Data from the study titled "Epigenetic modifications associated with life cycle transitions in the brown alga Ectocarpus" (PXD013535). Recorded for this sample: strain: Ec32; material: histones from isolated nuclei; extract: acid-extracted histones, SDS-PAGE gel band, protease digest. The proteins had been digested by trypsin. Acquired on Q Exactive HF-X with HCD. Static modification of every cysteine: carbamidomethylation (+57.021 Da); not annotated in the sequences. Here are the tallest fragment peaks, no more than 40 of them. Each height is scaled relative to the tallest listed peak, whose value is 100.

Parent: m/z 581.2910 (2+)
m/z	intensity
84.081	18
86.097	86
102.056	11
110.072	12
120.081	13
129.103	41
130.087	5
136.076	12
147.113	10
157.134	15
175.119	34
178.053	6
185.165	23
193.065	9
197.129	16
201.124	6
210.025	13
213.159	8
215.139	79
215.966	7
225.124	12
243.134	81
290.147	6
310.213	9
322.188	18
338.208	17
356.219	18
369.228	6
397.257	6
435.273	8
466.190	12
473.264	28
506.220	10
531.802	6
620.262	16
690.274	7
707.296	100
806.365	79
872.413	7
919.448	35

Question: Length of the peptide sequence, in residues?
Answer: Number of residues: 10.

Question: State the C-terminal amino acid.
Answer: Arginine [R].

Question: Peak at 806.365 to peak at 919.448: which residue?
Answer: Here the gap is 113.083, a match for leucine or isoleucine (L/I) with its residue mass of 113.084.

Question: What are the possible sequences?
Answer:
1. ELIVSNSEDR - secure, 99%

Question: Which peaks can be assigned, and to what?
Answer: y1+ (175.119), y2+ (290.147), y4+ (506.220), y5+ (620.262), y6+ (707.296), y7+ (806.365), y8+ (919.448), b2+ (243.134), b3+ (356.219), y6-NH3+ (690.274), b2-H2O+ (225.124), b3-H2O+ (338.208), a1+ (102.056), a2+ (215.139), internal IV-CO (185.165), internal IV (213.159), immonium L/I (86.097)

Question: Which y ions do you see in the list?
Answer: y1, y2, y4, y5, y6, y7 and y8.

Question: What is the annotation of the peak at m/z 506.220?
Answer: The peak at m/z 506.220 is the ion y4+, which here means the last 4 residues (SEDR), charge 1+.